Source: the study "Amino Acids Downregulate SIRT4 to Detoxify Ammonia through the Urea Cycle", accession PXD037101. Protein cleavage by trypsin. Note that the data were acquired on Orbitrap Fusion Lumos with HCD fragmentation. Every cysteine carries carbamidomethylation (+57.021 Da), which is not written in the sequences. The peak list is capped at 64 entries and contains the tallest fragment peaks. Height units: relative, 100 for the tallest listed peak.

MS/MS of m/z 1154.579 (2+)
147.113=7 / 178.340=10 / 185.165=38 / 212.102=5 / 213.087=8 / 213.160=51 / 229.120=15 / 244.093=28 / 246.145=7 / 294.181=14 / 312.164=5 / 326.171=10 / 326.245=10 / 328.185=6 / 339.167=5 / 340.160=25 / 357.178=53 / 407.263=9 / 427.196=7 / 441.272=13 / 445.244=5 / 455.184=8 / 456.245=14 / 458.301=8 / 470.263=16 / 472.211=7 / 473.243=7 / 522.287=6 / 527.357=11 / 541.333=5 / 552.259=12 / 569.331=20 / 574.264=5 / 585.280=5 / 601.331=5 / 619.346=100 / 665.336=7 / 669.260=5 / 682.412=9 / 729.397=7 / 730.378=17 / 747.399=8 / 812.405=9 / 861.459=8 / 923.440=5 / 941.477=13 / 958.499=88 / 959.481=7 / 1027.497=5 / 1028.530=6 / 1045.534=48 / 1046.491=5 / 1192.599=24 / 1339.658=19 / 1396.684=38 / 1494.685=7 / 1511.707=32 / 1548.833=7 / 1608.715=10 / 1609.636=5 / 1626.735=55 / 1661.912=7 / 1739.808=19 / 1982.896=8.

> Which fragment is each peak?
y1 at 147.113; y2 at 294.181; y3 at 407.263; y4 at 522.287; y5 at 619.346; y6 at 747.399; y7 at 861.459; y8 at 958.499; y9 at 1045.534; y10 at 1192.599; y11 at 1339.658; y12 at 1396.684; y13 at 1511.707; y14 at 1626.735; y15 at 1739.808; y17 at 1982.896; b2 at 213.160; b3 at 326.245; b4 at 441.272; b5 at 569.331; b6 at 682.412; y5-H2O at 601.331; y6-H2O at 729.397; y6-NH3 at 730.378; y8-NH3 at 941.477; y13-NH3 at 1494.685; y14-H2O at 1608.715; a2 at 185.165; a5 at 541.333; internal-PN at 212.102; internal-PD at 213.087; internal-ID at 229.120; internal-DQ at 244.093; internal-PDL at 326.171; internal-VID at 328.185; internal-PNQ at 340.160; internal-IDQ at 357.178; internal-NQPD at 455.184; internal-VIDQ at 456.245; internal-IDQI at 470.263

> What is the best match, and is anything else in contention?
LVIDQIDN(deam)GFFSPNQPDLFK
Assignment confidence: 99%
Other contenders: n/a

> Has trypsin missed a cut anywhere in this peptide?
Count: 0.

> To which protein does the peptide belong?
Glycogen phosphorylase, liver form (Pygl, Q9ET01), residues 741 to 760.

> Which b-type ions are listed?
b2, b3, b4, b5 and b6.